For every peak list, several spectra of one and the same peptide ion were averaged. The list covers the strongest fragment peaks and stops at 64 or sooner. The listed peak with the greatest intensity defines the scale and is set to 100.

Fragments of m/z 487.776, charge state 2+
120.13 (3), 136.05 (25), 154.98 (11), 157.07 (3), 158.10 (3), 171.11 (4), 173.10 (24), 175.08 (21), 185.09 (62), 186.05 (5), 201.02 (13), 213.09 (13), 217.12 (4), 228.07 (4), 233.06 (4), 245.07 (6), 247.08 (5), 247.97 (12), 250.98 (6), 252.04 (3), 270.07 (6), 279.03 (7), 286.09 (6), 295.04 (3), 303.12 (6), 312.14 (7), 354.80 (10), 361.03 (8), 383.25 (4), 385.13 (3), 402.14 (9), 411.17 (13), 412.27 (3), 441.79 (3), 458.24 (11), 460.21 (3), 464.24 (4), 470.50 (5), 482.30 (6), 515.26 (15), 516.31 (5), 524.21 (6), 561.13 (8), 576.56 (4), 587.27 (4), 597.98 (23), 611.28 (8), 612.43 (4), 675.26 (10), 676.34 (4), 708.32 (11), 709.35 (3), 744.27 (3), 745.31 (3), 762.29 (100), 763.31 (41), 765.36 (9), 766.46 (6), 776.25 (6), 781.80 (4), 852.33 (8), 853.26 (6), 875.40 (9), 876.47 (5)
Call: VISC[Carbamidomethyl]IVQR, secure, 99%
Calculated monoisotopic mass: 973.5379 Da; Matched intensity: 50%; Bond coverage: 7 of 7; Residues whose order the peaks leave open: none
Assigned peaks: y6 (762.29) | a2 (185.09) | y6 isotope (763.31) | y1 (175.08) | y4 (515.26) | b2 (213.09) | y5 (675.26) | y3 (402.14) | y7 (875.40) | y2 (303.12) | y2-NH3 (286.09) | y7 isotope (876.47) | y4 isotope (516.31) | y5 isotope (676.34) | y3-NH3 (385.13) | y6-NH3 (745.31) | y1-NH3 (158.10) | b4 (460.21) | y1-H2O (157.07) | y6-H2O (744.27)

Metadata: The sample comes from Zea mays. Fragmentation was done with HCD. Fragment tolerance: 0.5 m/z.